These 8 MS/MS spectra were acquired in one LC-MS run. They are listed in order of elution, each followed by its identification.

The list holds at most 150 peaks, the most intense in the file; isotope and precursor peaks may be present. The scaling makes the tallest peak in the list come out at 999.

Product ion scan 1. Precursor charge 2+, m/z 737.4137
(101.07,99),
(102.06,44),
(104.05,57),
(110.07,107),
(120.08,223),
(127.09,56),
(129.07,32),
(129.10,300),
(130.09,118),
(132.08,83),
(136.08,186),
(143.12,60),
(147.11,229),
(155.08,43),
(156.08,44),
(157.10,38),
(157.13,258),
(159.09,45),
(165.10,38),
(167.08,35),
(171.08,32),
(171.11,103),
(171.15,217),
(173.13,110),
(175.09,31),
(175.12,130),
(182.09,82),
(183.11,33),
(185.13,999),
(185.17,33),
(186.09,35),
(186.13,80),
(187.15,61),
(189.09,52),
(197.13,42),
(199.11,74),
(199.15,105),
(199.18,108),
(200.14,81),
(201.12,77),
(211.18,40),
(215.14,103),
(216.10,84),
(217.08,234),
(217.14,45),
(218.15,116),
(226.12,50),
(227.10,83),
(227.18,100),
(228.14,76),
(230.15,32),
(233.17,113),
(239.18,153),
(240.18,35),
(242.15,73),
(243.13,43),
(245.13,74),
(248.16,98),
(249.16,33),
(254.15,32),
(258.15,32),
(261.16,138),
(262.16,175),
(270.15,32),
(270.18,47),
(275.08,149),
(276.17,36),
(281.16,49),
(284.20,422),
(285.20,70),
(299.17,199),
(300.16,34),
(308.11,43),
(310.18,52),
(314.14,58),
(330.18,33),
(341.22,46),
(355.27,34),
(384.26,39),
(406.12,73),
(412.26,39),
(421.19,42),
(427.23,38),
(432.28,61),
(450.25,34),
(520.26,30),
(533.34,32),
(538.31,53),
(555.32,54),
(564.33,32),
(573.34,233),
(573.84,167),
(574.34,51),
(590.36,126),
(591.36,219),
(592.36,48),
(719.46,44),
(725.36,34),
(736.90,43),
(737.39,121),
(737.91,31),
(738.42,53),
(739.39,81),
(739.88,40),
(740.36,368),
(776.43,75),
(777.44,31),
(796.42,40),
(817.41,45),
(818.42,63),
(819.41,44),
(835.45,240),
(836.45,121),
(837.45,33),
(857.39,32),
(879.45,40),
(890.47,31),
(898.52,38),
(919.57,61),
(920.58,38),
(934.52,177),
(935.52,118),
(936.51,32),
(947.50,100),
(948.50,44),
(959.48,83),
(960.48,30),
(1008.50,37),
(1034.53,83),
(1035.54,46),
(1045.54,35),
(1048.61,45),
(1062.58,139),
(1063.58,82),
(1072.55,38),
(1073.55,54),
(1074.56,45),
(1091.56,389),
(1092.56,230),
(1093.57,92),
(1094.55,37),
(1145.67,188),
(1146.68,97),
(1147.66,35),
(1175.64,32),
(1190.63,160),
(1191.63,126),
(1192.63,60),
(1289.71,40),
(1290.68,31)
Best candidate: IAVVGSGNWGTTIAK, probability 99%
Modifications: none; Backbone bonds with an ion: 11 of 14; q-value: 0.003
What each peak is: 147.11: y1, 218.15: y2, 432.28: y4, 533.34: y5, 590.36: y6, 776.43: y7, 947.50: y9, 1034.53: y10, 1091.56: y11, 1190.63: y12, 185.13: b2, 284.20: b3, 129.10: y1-H2O, 130.09: y1-NH3, 200.14: y2-H2O, 201.12: y2-NH3, 1073.55: y11-H2O, 157.13: a2, 270.18: internal AVV, 159.09: W immonium, 186.13: b2 isotope, 285.20: b3 isotope, 777.44: y7 isotope, 948.50: y9 isotope, 1035.54: y10 isotope, 1074.56: y11-H2O isotope, 1092.56: y11 isotope, 1093.57: y11 2nd isotope, 1191.63: y12 isotope, 1192.63: y12 2nd isotope

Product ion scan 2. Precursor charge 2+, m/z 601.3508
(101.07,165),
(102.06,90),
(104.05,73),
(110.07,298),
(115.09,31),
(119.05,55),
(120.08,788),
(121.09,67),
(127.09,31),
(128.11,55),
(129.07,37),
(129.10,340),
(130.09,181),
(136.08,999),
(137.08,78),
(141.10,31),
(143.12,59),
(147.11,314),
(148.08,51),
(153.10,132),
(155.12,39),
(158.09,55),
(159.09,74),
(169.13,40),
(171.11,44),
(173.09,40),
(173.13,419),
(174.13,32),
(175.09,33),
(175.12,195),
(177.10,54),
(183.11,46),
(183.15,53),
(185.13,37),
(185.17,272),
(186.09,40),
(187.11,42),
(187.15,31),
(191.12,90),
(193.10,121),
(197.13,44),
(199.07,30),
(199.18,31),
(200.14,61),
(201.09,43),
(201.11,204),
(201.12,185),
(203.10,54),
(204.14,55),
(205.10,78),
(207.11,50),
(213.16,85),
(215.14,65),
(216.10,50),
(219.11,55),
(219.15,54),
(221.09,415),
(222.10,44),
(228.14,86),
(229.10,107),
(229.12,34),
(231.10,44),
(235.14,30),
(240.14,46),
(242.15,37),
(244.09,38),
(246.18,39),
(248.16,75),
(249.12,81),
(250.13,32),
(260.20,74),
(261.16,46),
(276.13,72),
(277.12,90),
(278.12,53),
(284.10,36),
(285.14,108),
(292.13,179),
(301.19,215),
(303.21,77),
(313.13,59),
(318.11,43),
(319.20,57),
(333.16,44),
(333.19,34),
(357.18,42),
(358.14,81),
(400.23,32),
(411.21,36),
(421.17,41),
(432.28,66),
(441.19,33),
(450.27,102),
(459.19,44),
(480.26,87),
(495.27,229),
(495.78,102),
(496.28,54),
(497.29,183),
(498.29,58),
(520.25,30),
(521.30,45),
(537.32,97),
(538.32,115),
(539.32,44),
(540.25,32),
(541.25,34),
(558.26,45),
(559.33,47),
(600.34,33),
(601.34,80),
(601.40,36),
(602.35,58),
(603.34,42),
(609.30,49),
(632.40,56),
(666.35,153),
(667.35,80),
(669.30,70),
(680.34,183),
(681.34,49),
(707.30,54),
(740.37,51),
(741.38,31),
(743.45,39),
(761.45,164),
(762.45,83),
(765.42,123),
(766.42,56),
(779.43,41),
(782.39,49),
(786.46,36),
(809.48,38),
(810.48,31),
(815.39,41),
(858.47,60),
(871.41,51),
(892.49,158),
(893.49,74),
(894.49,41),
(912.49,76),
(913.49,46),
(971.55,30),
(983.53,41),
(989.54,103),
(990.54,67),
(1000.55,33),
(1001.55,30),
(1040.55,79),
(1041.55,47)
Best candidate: VLPMETVLATK, probability 99%
Modifications: none; Backbone bonds with an ion: 8 of 10; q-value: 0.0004
What each peak is: 147.11: y1, 248.16: y2, 319.20: y3, 432.28: y4, 632.40: y6, 761.45: y7, 892.49: y8, 989.54: y9, 495.27: y9 2+, 213.16: b2, 129.10: y1-H2O, 130.09: y1-NH3, 301.19: y3-H2O, 185.17: a2, 102.06: E immonium, 104.05: M immonium, 495.78: y9 2+ isotope, 496.28: y9 2+ 2nd isotope, 762.45: y7 isotope, 893.49: y8 isotope, 894.49: y8 2nd isotope, 990.54: y9 isotope

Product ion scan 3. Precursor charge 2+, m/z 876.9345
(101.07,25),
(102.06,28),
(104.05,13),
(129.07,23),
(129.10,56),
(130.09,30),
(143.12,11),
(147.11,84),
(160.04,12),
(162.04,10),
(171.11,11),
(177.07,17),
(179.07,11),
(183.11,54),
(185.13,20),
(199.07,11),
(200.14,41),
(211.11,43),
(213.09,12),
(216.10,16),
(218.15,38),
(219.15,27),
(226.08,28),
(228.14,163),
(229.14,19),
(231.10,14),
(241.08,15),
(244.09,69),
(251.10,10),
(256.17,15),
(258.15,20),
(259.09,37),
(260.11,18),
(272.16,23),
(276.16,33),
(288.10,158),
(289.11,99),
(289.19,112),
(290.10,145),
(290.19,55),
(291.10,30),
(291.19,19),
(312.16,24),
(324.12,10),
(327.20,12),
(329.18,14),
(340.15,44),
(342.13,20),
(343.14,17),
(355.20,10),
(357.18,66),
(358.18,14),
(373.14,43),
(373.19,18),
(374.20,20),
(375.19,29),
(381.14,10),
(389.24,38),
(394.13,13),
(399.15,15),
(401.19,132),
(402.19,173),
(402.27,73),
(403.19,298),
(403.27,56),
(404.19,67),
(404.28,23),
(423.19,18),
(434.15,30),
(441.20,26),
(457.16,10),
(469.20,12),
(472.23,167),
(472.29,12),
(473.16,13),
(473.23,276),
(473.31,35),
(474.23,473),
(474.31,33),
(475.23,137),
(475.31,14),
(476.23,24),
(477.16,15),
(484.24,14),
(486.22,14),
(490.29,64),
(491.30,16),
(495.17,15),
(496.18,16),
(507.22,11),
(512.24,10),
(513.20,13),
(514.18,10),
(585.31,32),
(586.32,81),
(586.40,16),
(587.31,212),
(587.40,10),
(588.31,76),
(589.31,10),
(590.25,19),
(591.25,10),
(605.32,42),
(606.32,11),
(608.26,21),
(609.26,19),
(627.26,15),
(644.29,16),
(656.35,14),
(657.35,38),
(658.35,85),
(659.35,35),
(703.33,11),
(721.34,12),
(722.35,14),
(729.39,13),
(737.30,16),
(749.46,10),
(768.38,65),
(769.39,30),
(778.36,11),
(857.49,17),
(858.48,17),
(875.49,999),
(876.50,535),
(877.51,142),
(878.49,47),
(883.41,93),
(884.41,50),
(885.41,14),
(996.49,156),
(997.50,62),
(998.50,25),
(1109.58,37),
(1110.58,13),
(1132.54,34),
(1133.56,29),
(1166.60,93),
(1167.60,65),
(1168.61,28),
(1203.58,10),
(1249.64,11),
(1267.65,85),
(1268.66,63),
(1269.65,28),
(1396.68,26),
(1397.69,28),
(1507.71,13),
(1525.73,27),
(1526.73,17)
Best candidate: LNEETGIIDYDTLEK, probability 99%
Modifications: none; Backbone bonds with an ion: 13 of 14; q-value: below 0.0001
What each peak is: 147.11: y1, 276.16: y2, 389.24: y3, 490.29: y4, 605.32: y5, 768.38: y6, 883.41: y7, 996.49: y8, 1109.58: y9, 1166.60: y10, 1267.65: y11, 1396.68: y12, 1525.73: y13, 228.14: b2, 357.18: b3, 486.22: b4, 644.29: b6, 129.10: y1-H2O, 130.09: y1-NH3, 258.15: y2-H2O, 472.29: y4-H2O, 587.31: y5-H2O, 1249.64: y11-H2O, 1507.71: y13-H2O, 211.11: b2-NH3, 340.15: b3-NH3, 469.20: b4-NH3, 627.26: b6-NH3, 200.14: a2, 329.18: a3, 272.16: internal TGI, 373.14: internal NEE, 394.13: internal DYD, 495.17: internal DYDT, 102.06: E immonium, 229.14: b2 isotope, 358.18: b3 isotope, 491.30: y4 isotope, 588.31: y5-H2O isotope, 589.31: y5-H2O 2nd isotope, 606.32: y5 isotope, 769.39: y6 isotope, 884.41: y7 isotope, 885.41: y7 2nd isotope, 997.50: y8 isotope, 998.50: y8 2nd isotope, 1110.58: y9 isotope, 1167.60: y10 isotope, 1168.61: y10 2nd isotope, 1268.66: y11 isotope, 1269.65: y11 2nd isotope, 1397.69: y12 isotope, 1526.73: y13 isotope

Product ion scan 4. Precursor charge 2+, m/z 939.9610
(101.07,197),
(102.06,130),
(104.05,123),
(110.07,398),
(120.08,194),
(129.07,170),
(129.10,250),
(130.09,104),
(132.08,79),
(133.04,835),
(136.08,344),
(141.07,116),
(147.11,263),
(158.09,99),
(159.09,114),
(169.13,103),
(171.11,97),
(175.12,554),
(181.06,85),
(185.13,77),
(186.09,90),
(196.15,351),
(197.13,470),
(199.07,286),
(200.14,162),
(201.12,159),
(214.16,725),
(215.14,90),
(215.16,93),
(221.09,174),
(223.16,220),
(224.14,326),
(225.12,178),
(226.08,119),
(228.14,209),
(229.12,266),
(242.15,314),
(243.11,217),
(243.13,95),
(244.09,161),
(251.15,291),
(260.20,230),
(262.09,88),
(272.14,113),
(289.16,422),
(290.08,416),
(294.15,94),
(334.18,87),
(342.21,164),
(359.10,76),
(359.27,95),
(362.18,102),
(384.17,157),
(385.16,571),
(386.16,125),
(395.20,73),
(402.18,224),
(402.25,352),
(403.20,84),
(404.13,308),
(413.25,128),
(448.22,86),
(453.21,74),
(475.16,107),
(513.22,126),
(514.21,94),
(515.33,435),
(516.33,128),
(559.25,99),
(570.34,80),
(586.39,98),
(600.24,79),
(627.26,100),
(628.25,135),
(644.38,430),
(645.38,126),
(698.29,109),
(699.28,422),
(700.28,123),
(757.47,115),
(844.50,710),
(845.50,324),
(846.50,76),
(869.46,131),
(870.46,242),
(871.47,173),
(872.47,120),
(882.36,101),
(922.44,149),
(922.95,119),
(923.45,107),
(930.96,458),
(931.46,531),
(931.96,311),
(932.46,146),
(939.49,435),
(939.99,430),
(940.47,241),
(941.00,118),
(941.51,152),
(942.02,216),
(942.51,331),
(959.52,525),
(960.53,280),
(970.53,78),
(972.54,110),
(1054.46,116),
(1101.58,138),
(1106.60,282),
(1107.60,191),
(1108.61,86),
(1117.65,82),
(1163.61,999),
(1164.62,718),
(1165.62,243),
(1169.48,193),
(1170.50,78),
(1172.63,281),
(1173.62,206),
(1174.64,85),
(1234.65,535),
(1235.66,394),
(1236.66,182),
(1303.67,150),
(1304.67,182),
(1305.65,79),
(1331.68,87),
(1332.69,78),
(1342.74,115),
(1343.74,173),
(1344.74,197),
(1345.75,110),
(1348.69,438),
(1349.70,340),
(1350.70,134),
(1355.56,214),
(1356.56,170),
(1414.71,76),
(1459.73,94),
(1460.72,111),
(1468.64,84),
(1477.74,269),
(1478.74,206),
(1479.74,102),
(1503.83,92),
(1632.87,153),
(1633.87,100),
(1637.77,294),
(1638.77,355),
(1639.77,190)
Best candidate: QLC[Carbamidomethyl]ENAGFDSIELLNR, probability 99%
Modifications: carbamidomethylation on C3; Backbone bonds with an ion: 14 of 15; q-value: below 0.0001
What each peak is: 175.12: y1, 289.16: y2, 402.25: y3, 515.33: y4, 644.38: y5, 757.47: y6, 844.50: y7, 959.52: y8, 1106.60: y9, 1163.61: y10, 1234.65: y11, 1348.69: y12, 1477.74: y13, 1637.77: y14, 242.15: b2, 402.18: b3, 158.09: y1-NH3, 272.14: y2-NH3, 1331.68: y12-NH3, 1459.73: y13-H2O, 1460.72: y13-NH3, 224.14: b2-H2O, 225.12: b2-NH3, 384.17: b3-H2O, 385.16: b3-NH3, 513.22: b4-H2O, 514.21: b4-NH3, 627.26: b5-H2O, 628.25: b5-NH3, 698.29: b6-H2O, 699.28: b6-NH3, 101.07: a1, 214.16: a2, 930.96: precursor-H2O 2+, 129.07: internal AG, 186.09: internal NA, 200.14: internal LN-CO, 201.12: internal SI, 215.14: internal IE-CO, 226.08: internal EN-H2O, 228.14: internal LN, 243.11: internal NAG, 243.13: internal IE, 244.09: internal EN, 262.09: internal C[Carbamidomethyl]E-CO, 290.08: internal C[Carbamidomethyl]E, 404.13: internal C[Carbamidomethyl]EN, 475.16: internal C[Carbamidomethyl]ENA, 102.06: E immonium, 120.08: F immonium, 133.04: C(cam) immonium, 215.16: a2 isotope, 386.16: b3-NH3 isotope, 516.33: y4 isotope, 645.38: y5 isotope, 700.28: b6-NH3 isotope, 845.50: y7 isotope, 846.50: y7 2nd isotope, 931.46: precursor-H2O 2+ isotope, 931.96: precursor-H2O 2+ 2nd isotope, 932.46: precursor-H2O 2+ 3rd isotope, 960.53: y8 isotope, 1107.60: y9 isotope, 1108.61: y9 2nd isotope, 1164.62: y10 isotope, 1165.62: y10 2nd isotope, 1235.66: y11 isotope, 1236.66: y11 2nd isotope, 1349.70: y12 isotope, 1350.70: y12 2nd isotope, 1478.74: y13 isotope, 1479.74: y13 2nd isotope, 1638.77: y14 isotope, 1639.77: y14 2nd isotope

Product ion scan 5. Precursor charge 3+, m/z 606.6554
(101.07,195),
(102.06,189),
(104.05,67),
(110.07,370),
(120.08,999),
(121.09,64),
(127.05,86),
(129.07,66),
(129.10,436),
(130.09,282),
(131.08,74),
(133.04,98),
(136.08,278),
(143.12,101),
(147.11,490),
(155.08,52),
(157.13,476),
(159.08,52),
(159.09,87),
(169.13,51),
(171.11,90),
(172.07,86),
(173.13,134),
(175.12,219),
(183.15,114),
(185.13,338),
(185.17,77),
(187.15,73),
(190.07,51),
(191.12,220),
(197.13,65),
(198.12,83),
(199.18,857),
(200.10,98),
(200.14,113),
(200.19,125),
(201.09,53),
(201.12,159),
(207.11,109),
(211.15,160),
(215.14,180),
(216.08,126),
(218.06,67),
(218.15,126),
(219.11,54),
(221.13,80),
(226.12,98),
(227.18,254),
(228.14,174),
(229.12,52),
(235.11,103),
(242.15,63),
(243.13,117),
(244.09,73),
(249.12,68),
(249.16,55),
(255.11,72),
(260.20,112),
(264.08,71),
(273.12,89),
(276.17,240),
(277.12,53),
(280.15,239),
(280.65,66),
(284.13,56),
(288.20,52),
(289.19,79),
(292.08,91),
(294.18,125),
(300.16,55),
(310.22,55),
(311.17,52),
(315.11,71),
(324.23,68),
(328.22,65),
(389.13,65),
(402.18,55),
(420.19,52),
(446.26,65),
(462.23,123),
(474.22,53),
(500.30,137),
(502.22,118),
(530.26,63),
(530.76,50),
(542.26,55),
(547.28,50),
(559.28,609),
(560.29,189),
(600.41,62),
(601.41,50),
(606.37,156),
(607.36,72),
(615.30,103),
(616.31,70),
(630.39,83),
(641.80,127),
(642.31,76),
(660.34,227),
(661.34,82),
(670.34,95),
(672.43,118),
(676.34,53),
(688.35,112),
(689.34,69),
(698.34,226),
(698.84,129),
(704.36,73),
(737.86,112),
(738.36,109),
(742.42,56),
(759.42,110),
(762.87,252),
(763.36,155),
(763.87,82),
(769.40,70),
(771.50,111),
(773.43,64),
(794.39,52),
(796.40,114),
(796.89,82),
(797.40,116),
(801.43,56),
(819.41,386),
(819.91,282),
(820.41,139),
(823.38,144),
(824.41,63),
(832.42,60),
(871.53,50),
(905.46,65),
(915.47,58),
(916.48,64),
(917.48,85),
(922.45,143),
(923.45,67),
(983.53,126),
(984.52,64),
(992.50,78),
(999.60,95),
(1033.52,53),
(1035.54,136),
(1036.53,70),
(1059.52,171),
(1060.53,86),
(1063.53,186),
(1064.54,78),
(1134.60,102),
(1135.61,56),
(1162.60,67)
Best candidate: IIGNTFIHVFEEEAAK, probability 99%
Modifications: none; Backbone bonds with an ion: 9 of 15; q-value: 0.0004
What each peak is: 147.11: y1, 218.15: y2, 289.19: y3, 547.28: y5, 823.38: y7, 922.45: y8, 1059.52: y9, 530.26: y9 2+, 660.34: y11 2+, 796.40: y14 2+, 227.18: b2, 129.10: y1-H2O, 130.09: y1-NH3, 200.14: y2-H2O, 201.12: y2-NH3, 742.42: b7-NH3, 199.18: a2, 255.11: internal GNT-H2O, 273.12: internal GNT, 420.19: internal GNTF, 102.06: E immonium, 110.07: H immonium, 120.08: F immonium, 121.09: F immonium isotope, 200.19: a2 isotope, 530.76: y9 2+ isotope, 923.45: y8 isotope, 1060.53: y9 isotope

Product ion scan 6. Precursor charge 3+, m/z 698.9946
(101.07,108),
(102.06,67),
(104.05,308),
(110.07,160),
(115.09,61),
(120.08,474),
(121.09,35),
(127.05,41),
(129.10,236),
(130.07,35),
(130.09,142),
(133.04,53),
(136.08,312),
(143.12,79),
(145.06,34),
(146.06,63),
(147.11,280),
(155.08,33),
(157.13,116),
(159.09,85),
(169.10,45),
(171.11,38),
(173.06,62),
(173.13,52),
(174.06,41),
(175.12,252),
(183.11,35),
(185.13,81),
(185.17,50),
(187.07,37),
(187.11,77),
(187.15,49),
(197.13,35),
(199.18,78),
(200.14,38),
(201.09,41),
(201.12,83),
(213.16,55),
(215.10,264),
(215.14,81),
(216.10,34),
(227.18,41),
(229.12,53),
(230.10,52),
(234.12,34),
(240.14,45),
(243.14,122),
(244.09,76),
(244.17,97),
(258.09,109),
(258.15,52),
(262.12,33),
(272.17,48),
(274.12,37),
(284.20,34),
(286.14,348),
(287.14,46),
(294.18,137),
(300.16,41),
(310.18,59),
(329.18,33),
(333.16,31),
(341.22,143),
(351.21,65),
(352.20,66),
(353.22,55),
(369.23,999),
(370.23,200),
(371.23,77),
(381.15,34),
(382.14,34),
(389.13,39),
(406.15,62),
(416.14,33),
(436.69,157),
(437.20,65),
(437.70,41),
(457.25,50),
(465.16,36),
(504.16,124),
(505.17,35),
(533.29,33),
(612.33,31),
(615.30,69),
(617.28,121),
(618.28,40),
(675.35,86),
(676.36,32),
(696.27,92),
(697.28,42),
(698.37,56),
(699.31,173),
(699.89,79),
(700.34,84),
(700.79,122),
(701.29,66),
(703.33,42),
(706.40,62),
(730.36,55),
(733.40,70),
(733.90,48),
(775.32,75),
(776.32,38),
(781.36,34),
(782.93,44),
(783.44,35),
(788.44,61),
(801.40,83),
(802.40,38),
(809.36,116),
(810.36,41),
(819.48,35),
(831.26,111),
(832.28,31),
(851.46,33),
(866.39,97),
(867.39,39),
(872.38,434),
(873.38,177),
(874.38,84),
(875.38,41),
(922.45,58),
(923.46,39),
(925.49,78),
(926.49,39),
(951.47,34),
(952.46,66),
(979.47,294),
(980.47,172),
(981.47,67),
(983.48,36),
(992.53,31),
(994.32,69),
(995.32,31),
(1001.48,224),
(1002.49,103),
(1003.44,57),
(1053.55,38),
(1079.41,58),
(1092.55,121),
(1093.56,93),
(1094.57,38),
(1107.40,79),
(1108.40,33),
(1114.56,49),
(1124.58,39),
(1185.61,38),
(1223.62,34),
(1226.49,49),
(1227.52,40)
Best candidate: GEGHWEILGIMPC[Carbamidomethyl]MDPPR, probability 99%
Modifications: carbamidomethylation on C13; Backbone bonds with an ion: 14 of 17; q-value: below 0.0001
What each peak is: 175.12: y1, 272.17: y2, 369.23: y3, 615.30: y5, 775.32: y6, 872.38: y7, 436.69: y7 2+, 187.07: b2, 244.09: b3, 381.15: b4, 696.27: b6, 809.36: b7, 922.45: b8, 979.47: b9, 1092.55: b10, 352.20: y3-NH3, 216.10: a3, 781.36: a7, 284.20: internal ILG, 389.13: internal MPC[Carbamidomethyl], 504.16: internal PC[Carbamidomethyl]MD, 102.06: E immonium, 104.05: M immonium, 110.07: H immonium, 133.04: C(cam) immonium, 159.09: W immonium, 370.23: y3 isotope, 371.23: y3 2nd isotope, 437.20: y7 2+ isotope, 437.70: y7 2+ 2nd isotope, 505.17: internal PC[Carbamidomethyl]MD isotope, 697.28: b6 isotope, 776.32: y6 isotope, 810.36: b7 isotope, 873.38: y7 isotope, 874.38: y7 2nd isotope, 875.38: y7 3rd isotope, 980.47: b9 isotope, 1093.56: b10 isotope

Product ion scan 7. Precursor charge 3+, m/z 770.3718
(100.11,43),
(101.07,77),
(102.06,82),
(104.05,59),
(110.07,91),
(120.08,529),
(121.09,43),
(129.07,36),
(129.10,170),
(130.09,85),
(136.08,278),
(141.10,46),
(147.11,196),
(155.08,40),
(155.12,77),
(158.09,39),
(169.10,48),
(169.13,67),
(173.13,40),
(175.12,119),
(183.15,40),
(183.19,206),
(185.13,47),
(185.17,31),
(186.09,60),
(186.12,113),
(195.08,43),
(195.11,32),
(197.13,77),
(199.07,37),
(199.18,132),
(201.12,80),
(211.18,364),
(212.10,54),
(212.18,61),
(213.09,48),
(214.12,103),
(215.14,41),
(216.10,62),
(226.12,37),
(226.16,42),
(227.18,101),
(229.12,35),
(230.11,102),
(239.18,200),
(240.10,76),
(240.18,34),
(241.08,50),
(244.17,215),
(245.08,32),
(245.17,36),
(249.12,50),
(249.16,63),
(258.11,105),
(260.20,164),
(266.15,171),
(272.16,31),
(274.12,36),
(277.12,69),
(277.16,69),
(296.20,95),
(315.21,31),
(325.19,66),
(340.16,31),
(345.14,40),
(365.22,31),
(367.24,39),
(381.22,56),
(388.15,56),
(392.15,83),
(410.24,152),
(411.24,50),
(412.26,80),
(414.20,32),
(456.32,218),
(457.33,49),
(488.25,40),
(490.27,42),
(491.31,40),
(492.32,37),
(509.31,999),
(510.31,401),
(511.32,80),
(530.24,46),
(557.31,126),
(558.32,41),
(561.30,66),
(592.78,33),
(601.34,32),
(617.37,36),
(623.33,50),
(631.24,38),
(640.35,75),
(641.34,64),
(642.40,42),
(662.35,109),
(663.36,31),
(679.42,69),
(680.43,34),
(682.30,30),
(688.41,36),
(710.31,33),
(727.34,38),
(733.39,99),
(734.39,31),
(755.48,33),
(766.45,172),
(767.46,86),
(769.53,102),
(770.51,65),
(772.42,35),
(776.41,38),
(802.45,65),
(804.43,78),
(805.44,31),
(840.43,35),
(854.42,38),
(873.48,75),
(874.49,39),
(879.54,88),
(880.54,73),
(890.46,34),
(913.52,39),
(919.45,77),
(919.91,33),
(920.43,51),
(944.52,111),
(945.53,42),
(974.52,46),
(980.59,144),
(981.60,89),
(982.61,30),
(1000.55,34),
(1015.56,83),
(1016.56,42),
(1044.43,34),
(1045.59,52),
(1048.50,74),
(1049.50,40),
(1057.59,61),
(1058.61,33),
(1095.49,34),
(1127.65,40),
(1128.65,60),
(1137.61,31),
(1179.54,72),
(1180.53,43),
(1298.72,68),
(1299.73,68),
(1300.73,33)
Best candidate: NVGC[Carbamidomethyl]VPINYLMEDAATAEVSR, probability 90%
Modifications: carbamidomethylation on C4; Backbone bonds with an ion: 12 of 20; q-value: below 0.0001
What each peak is: 175.12: y1, 490.27: y4, 561.30: y5, 662.35: y6, 733.39: y7, 804.43: y8, 919.45: y9, 1048.50: y10, 1179.54: y11, 214.12: b2, 530.24: b5, 854.42: b8, 158.09: y1-NH3, 186.12: a2, 102.06: E immonium, 104.05: M immonium, 136.08: Y immonium, 663.36: y6 isotope, 734.39: y7 isotope, 805.44: y8 isotope, 1049.50: y10 isotope, 1180.53: y11 isotope

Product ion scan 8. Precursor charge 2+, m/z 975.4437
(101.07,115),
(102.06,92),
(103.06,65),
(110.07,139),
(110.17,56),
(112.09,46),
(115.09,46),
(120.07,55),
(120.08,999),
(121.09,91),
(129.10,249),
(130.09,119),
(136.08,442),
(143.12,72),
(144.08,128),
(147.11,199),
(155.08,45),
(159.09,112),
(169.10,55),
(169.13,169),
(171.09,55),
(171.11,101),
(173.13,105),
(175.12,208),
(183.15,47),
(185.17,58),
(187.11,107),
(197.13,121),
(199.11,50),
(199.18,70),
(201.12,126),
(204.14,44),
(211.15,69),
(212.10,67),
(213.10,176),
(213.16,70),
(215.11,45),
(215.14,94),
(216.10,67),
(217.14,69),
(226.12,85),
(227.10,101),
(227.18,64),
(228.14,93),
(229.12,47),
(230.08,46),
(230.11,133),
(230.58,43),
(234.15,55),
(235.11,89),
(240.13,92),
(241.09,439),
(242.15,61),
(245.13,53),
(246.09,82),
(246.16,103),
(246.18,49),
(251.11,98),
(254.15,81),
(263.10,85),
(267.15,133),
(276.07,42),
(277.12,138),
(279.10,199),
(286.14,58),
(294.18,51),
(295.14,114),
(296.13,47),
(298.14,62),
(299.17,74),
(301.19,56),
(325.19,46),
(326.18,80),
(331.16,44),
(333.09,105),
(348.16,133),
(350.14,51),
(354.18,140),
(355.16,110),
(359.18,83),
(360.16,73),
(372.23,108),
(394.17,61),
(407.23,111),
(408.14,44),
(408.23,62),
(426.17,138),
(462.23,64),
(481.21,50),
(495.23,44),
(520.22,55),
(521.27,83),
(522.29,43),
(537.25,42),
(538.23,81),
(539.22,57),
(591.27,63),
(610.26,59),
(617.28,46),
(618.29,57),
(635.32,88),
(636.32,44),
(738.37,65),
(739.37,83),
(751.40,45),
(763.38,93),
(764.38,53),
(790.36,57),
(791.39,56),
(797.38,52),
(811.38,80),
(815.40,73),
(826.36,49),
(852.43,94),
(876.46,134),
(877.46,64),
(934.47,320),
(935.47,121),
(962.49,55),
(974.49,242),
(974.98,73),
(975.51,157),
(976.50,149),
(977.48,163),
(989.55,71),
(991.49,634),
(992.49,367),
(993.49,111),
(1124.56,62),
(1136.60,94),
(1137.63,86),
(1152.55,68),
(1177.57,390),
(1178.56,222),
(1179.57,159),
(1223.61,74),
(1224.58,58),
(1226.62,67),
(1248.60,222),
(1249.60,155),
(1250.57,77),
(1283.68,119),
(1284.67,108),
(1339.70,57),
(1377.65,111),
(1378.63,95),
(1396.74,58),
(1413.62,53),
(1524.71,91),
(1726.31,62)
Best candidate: YDFFEAWGPVFESEAR, probability 99%
Modifications: none; Backbone bonds with an ion: 11 of 15; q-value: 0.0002
What each peak is: 175.12: y1, 246.16: y2, 462.23: y4, 591.27: y5, 934.47: y8, 991.49: y9, 1177.57: y10, 1248.60: y11, 1377.65: y12, 1524.71: y13, 279.10: b2, 426.17: b3, 251.11: a2, 254.15: internal GPV, 348.16: internal FEA, 539.22: internal DFFE, 102.06: E immonium, 112.09: R-NH3 immonium, 120.08: F immonium, 136.08: Y immonium, 159.09: W immonium, 121.09: F immonium isotope, 935.47: y8 isotope, 992.49: y9 isotope, 993.49: y9 2nd isotope, 1249.60: y11 isotope

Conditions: Origin (species): Candida albicans. Sample conditions: material: isolated mitochondria; extract: FASP trypsin digest. Enzyme: trypsin. The measurements used LTQ Orbitrap Elite as the mass spectrometer and HCD for fragmentation.